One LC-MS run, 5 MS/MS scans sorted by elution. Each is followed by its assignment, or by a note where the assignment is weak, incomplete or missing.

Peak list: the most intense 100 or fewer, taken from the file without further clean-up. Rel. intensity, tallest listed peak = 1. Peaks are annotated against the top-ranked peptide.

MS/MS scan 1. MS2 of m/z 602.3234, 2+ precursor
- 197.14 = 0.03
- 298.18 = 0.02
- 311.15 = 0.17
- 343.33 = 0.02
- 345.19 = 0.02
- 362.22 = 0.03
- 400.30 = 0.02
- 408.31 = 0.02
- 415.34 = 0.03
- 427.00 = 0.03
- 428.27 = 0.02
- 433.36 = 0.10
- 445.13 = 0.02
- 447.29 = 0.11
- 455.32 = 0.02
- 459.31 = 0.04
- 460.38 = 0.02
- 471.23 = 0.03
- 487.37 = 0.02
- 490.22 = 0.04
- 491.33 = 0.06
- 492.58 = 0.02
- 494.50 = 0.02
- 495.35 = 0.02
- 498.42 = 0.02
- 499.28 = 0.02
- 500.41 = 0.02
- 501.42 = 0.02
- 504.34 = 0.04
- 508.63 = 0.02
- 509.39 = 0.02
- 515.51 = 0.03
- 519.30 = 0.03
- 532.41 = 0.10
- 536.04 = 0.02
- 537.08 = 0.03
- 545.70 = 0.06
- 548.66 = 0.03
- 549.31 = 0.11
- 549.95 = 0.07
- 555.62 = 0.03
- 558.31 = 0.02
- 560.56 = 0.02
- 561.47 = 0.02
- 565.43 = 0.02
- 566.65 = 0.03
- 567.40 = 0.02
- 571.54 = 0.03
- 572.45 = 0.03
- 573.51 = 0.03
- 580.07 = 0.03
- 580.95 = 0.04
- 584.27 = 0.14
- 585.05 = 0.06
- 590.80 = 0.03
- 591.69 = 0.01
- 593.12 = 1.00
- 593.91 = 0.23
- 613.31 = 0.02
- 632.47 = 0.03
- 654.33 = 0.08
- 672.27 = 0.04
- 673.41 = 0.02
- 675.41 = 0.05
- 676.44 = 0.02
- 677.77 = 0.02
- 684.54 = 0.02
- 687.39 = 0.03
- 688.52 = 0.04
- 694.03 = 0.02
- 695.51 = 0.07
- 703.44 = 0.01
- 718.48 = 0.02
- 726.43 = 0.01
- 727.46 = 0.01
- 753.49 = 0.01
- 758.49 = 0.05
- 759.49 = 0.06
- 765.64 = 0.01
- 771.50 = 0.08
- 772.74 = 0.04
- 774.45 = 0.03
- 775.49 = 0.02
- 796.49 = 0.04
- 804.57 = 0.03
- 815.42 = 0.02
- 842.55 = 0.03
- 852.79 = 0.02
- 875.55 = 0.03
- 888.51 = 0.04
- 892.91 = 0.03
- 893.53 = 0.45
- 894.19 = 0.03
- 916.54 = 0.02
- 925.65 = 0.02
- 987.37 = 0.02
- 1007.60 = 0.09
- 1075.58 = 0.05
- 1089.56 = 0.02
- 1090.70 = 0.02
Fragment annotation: no ion series assigned
Best match: none found

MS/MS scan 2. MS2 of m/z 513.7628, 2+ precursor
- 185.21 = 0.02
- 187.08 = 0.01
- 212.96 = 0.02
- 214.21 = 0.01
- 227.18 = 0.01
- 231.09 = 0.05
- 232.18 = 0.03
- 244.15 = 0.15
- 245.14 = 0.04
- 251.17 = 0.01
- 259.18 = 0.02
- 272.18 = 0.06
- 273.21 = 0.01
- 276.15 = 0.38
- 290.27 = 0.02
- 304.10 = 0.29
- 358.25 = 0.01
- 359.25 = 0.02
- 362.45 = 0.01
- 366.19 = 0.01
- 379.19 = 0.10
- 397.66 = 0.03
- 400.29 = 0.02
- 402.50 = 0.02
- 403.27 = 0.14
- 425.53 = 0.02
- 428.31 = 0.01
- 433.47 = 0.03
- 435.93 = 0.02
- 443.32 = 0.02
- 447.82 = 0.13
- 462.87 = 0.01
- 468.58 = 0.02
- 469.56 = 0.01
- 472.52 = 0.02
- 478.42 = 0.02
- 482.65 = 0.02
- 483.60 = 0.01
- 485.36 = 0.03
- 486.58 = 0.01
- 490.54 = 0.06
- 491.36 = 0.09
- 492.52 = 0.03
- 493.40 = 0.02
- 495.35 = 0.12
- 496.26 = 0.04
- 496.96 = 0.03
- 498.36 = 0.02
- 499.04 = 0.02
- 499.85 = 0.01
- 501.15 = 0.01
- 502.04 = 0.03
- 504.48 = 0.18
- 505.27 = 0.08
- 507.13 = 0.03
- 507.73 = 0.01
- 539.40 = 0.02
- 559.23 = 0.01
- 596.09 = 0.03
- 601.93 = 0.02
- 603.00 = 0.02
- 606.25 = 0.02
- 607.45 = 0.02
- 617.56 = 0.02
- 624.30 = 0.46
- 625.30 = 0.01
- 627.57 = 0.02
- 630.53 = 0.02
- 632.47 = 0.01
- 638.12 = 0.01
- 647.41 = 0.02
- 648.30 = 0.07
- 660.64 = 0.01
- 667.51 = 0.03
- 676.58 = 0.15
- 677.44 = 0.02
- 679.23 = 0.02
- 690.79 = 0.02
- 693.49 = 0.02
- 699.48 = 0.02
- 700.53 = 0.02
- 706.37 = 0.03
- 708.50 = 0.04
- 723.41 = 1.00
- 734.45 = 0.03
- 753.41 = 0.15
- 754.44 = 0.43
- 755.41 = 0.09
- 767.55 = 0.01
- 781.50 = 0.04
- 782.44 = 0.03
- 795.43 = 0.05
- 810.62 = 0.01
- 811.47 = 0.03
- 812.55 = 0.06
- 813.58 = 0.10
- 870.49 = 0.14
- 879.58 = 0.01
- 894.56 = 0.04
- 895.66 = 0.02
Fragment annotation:
232.18	y2 +GR
379.19	y3 +F
624.30	y5 +NM
723.41	y6 +V
870.49	y7 +F
304.10	b2 +(cam)-VF
403.27	b3 +V
648.30	b5 +NM
795.43	b6 +F
706.37	y6-NH3
276.15	a2
625.30	y5+i
Best match: (cam)-VFVNMFGR
Est. probability: 0.85
Lower-ranked matches: none of these (0.15)
Mods: carbamidomethylation on the N-terminus
Error: -0.6 ppm
From protein: Transcription termination/antitermination protein NusG (nusG, Q06795)
Taxon: Bacillus subtilis

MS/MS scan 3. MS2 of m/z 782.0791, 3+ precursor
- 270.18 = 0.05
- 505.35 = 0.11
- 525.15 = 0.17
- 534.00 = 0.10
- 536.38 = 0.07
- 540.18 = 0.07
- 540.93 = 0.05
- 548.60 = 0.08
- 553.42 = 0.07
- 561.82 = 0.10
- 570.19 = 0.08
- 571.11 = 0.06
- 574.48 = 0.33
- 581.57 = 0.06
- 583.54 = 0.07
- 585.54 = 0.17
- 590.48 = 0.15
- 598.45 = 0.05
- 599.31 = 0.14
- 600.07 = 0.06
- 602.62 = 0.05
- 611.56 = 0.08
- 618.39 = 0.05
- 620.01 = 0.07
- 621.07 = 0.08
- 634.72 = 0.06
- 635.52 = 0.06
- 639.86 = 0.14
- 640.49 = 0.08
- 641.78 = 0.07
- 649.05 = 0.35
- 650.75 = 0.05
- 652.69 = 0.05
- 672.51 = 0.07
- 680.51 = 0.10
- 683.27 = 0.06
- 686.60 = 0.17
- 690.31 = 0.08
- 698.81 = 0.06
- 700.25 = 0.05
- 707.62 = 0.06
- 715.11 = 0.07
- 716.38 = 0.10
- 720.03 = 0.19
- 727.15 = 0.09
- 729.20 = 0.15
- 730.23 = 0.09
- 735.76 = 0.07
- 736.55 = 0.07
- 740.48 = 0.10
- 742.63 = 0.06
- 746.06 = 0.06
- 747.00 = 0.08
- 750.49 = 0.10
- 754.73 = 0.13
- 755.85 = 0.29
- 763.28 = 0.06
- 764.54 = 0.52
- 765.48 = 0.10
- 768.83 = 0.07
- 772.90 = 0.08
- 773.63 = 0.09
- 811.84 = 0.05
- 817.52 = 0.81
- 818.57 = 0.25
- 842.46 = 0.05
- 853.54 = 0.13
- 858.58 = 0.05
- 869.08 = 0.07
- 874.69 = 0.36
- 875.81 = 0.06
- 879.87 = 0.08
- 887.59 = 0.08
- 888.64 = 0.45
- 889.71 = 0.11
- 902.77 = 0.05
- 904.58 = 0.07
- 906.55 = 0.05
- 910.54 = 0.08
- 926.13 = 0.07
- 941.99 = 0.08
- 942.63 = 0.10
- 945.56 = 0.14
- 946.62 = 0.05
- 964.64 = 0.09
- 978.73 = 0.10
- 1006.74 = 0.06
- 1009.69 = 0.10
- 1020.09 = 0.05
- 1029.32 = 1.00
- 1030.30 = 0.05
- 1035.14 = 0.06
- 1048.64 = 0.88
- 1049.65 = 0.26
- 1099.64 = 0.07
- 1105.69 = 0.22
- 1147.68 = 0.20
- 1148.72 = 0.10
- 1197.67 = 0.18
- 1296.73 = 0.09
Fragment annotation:
536.38	y4
817.52	y7 +PAL
888.64	y8 +A
1048.64	y9 +C(cam)
1147.68	y10 +V
574.48	y10²⁺
1029.32	y19²⁺
686.60	y19³⁺
1197.67	b12
599.31	b12²⁺
1296.73	b13 +V
649.05	b13²⁺
729.20	b14²⁺ +C(cam)
764.54	b15²⁺ +A
978.73	b19²⁺
1035.14	b20²⁺ +L
1099.64	b21²⁺ +E
270.18	b3-H2O
590.48	b12-H2O²⁺
639.86	b13-H2O²⁺
720.03	b14-H2O²⁺
818.57	y7+i
889.71	y8+i
1049.65	y9+i
1148.72	y10+i
Best match: SSIPAADKAE(cam)AVVC(cam)APALFLEK
Est. probability: 0.25
Lower-ranked matches: SSIPAAD(cam)KAEAVVC(cam)APALFLEK (0.25); SSIPAADK(cam)AEAVVC(cam)APALFLEK (0.20); none of these (0.30)
The site of the modification is ambiguous.

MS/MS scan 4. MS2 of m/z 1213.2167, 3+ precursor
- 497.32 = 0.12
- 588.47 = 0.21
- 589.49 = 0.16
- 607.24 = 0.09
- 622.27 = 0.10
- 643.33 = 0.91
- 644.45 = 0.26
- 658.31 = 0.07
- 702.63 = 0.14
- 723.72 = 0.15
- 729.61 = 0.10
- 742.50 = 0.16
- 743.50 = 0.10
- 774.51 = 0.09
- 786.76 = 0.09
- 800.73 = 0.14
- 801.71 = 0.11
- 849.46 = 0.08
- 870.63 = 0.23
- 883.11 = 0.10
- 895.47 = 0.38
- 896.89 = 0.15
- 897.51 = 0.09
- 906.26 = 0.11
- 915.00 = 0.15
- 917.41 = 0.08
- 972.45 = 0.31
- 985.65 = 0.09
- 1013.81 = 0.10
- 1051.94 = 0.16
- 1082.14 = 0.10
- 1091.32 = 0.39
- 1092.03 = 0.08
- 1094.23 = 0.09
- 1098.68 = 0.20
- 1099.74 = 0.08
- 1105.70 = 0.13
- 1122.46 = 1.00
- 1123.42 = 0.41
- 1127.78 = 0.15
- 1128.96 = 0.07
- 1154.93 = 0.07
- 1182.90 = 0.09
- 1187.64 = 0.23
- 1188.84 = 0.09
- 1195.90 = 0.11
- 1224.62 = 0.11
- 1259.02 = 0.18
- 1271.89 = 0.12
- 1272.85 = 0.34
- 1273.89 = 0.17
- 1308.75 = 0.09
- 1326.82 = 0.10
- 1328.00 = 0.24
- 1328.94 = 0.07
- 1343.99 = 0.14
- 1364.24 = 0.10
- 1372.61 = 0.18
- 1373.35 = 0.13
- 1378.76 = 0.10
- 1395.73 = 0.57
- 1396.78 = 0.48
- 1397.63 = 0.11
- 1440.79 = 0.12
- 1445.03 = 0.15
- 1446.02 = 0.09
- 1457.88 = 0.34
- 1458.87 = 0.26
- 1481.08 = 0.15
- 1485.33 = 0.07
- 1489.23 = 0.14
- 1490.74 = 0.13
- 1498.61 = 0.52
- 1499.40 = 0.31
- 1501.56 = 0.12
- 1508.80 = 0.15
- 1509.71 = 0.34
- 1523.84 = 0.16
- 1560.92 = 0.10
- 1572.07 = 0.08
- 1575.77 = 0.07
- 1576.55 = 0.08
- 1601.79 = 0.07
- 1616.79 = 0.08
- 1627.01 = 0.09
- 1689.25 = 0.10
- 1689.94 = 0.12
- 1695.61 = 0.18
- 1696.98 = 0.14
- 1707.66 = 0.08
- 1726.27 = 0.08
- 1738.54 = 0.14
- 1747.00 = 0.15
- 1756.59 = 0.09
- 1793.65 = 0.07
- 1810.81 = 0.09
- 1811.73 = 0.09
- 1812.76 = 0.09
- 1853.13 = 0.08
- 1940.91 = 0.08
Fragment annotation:
643.33	y6
742.50	y7 +V
870.63	y8 +K
985.65	y9 +D
1098.68	y10 +L
1326.82	y12 +ID
1457.88	y13 +M
972.45	y17²⁺
1259.02	y24²⁺
1372.61	y26²⁺ +NL
1508.80	y29²⁺ +TGD
622.27	b6
895.47	b9 +TGD
1395.73	b14
1523.84	b16 +GA
1695.61	b18 +GD
1810.81	b19 +D
906.26	b19²⁺
1091.32	b22²⁺ +EQI
1498.61	b29²⁺
1689.25	b33²⁺
1308.75	y12-H2O
1793.65	b19-NH3
1082.14	b22-H2O²⁺
729.61	y13²⁺ or y20³⁺
1122.46	b11 or y21²⁺
644.45	y6+i
743.50	y7+i
1099.74	y10+i
1396.78	b14+i
1458.87	y13+i
1811.73	b19+i
Best match: C(cam)GGVQ(-nh3)HTGDNLTGDGAGDDEQIMIDLDKVPGNIDK
Est. probability: 0.65
Lower-ranked matches: none of these (0.35)

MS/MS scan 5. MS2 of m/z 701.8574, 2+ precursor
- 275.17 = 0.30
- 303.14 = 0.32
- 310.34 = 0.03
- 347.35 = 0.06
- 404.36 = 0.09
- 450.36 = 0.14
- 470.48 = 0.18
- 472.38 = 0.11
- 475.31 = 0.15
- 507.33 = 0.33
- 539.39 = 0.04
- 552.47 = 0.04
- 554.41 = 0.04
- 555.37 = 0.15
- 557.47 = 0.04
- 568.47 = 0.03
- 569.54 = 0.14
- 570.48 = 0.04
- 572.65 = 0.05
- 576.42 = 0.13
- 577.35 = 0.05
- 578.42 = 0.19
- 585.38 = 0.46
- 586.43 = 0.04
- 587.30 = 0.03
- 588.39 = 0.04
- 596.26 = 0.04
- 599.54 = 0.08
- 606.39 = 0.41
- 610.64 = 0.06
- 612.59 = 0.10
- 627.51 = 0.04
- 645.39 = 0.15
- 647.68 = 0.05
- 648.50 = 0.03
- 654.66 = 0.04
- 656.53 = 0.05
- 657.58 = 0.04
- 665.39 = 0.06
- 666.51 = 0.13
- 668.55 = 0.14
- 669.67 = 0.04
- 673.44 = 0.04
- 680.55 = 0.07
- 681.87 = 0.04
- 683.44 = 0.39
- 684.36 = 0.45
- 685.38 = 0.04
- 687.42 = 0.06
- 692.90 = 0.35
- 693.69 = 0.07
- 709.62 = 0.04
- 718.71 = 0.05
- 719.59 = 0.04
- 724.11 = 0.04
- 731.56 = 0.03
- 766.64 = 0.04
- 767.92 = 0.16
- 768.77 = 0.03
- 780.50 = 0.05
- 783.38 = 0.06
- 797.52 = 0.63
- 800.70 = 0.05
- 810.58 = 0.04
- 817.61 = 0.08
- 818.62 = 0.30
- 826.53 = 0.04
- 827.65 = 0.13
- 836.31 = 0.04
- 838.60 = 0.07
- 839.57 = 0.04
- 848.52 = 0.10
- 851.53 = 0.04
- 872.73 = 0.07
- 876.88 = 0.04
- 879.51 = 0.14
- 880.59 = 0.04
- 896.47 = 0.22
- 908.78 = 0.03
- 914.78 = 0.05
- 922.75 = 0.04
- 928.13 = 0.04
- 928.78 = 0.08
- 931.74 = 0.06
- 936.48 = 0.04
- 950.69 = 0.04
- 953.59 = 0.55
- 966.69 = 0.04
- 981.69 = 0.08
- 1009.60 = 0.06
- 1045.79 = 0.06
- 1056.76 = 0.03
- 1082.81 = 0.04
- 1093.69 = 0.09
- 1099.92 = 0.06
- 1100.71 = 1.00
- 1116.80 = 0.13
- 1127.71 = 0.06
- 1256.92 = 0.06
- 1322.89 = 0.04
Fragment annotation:
310.34	y2 +YK
555.37	y4 +NM
684.36	y5 +E
797.52	y6 +I
896.47	y7 +V
953.59	y8 +G
1100.71	y9 +F
303.14	b2 +(+26)-LY
450.36	b3 +F
507.33	b4 +G
606.39	b5 +V
848.52	b7 +IE
1093.69	b9 +NM
780.50	y6-NH3
879.51	y7-NH3
936.48	y8-NH3
588.39	b5-H2O
275.17	a2
578.42	a5
692.90	precursor-H2O²⁺
685.38	y5+i
880.59	y7-NH3+i
Best match: (+26)-LYFGVIENMYK
Est. probability: 0.85
Lower-ranked matches: none of these (0.15)
Mods: an acetaldehyde adduct on the N-terminus
Error: -0.0 ppm
From protein: Uncharacterized zinc protease YmfH (ymfH, O31766)
Taxon: Bacillus subtilis

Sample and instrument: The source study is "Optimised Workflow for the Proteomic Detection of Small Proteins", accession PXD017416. The sample is from Bacillus subtilis subsp. subtilis str. 168. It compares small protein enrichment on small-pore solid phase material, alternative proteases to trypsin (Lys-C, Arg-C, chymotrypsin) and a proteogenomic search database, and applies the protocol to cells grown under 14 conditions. Experimental condition: strain: 168 trp+; material: cells; extract: trypsin digest; method: LTQ Orbitrap Elite, CID. Proteins were proteolysed with trypsin. Note that fragmentation was by CID. Expect fragment mass errors of up to 0.5 m/z.